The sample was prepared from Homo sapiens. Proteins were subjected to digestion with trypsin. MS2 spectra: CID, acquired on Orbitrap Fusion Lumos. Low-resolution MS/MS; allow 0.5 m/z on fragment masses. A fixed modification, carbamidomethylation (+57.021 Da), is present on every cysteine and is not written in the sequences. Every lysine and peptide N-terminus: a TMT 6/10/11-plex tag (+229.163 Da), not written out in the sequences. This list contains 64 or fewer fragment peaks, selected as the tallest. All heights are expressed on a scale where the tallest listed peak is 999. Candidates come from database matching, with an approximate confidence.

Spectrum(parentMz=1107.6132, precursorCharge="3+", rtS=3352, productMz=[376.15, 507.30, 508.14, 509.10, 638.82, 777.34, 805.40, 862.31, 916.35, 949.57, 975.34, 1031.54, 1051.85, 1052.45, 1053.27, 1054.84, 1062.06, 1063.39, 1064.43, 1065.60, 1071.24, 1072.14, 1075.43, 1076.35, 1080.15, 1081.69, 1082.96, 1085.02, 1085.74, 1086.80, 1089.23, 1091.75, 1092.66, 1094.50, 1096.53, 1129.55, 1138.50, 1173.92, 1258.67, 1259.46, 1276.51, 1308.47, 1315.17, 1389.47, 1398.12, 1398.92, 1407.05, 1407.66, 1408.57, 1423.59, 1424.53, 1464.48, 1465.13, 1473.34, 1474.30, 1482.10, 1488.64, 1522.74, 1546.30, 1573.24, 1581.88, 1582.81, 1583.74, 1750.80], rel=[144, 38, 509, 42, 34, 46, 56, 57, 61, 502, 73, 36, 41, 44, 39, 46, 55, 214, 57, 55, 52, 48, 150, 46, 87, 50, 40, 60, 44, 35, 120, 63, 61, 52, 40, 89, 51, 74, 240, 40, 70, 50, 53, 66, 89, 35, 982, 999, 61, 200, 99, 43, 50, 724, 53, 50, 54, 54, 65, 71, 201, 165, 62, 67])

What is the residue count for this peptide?
Length: 26 residues.

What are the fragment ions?
- 376.15: y1 +K
- 1063.39: y8
- 1276.51: y10 +GR
- 638.82: y10++
- 1488.64: y12 +VL
- 1750.80: y14 +YV
- 949.57: y15++ +F
- 1258.67: y21++
- 1407.66: y24++ +PSI
- 508.14: b2 +YD
- 805.40: b5 +PSI
- 862.31: b6 +G
- 975.34: b7 +I
- 1138.50: b8 +Y
- 1308.47: b10 +GL
- 1423.59: b11 +D
- 1129.55: b18++
- 1473.34: b25++
- 1082.96: y18-H2O++
- 1398.12: y24-H2O++
- 509.10: b2 isotope
- 1064.43: y8 isotope
- 1424.53: b11 isotope

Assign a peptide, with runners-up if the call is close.
YDPSIGIYGLDFYVVLGRPGFSIADK
Probability: 99%

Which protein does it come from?
Large ribosomal subunit protein uL5 (RPL11, P62913), residues 119 to 144.